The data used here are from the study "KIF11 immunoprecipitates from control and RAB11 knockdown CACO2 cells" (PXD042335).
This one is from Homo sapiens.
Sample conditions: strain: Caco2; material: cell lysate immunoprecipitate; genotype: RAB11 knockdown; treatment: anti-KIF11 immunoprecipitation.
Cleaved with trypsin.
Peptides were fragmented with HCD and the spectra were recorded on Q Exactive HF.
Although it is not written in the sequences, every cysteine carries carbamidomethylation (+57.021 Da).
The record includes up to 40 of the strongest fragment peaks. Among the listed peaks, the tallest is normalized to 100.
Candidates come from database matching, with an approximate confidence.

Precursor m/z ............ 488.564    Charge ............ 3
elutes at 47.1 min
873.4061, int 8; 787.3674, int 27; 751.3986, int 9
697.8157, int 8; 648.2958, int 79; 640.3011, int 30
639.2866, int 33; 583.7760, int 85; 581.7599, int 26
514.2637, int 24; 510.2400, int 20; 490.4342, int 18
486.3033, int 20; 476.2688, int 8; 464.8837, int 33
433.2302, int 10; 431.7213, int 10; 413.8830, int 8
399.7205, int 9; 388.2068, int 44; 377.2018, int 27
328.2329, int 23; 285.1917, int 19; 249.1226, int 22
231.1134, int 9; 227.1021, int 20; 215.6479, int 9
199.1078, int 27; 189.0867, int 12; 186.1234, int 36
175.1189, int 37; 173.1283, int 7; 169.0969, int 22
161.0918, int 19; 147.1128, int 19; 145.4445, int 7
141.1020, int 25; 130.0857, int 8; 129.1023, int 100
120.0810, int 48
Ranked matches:
  APEFEDSEEVRR: 0.99
Chemical formula: C61H94N18O24 | Monoisotopic mass: 1462.6688 Da | Share of listed intensity explained: 51% | Bond coverage: 7 of 11 | Protein's organism: Homo sapiens
Peak identities: 120.0810 Imm-F; 141.1020 a(2); 169.0969 b(2); 175.1189 y(1); 199.1078 internal PE-CO; 215.6479 y(3)^2; 227.1021 internal PE; 388.2068 y(6)^2; 464.8837 y(11)^3; 510.2400 y(8)^2; 514.2637 internal EEVR; 583.7760 y(9)^2; 639.2866 y(10)-H2O^2; 648.2958 y(10)^2; 873.4061 y(7)-NH3